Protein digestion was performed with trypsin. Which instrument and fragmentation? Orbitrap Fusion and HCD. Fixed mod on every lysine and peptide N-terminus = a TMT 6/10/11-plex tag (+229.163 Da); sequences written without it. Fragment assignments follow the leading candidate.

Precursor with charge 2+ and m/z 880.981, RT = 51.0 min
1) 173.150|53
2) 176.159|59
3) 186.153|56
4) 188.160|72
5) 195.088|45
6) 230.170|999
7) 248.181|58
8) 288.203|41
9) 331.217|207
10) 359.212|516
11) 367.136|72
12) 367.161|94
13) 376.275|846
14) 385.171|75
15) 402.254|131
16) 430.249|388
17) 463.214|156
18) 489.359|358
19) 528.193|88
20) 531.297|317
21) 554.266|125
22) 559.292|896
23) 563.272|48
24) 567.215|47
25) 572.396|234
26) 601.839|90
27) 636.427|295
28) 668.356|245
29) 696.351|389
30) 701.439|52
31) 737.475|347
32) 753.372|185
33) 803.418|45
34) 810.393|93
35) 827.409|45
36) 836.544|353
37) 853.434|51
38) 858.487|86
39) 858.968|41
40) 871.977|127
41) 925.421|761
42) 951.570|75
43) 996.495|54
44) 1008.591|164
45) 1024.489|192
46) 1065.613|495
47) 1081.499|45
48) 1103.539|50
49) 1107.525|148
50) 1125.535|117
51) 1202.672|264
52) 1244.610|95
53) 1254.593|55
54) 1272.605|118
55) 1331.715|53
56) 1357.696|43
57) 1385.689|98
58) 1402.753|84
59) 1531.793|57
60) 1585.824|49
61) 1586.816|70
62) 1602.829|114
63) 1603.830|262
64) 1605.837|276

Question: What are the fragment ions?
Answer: 230.170: tag ion, 559.292: b3, 376.275: y1, 925.421: b7, 359.212: b1, 1065.613: y8, 696.351: b4, 430.249: b2, 489.359: y2, 836.544: y5, 737.475: y4, 531.297: a3, 636.427: y3, 1202.672: y9, 668.356: a4, 331.217: a1, 1024.489: b8, 753.372: b5, 1008.591: y7, 463.214: b7^2, 1107.525: b9-H2O, 402.254: a2, 871.977: precursor-H2O^2, 554.266: b9-H2O^2, 1272.605: b10, 1125.535: b9, 1385.689: b11, 1244.610: a10, 810.393: b6, 601.839: y9^2, 1402.753: y11, 951.570: y6, 367.136: internal HGGD, 1254.593: b10-H2O, 996.495: a8, 1331.715: y10, 563.272: b9^2, 195.088: internal HG, 1357.696: a11

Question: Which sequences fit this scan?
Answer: EAEHGGDVTFLK, 99%

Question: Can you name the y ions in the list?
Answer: y1, y2, y3, y4, y5, y6, y7, y8, y9, y10 and y11.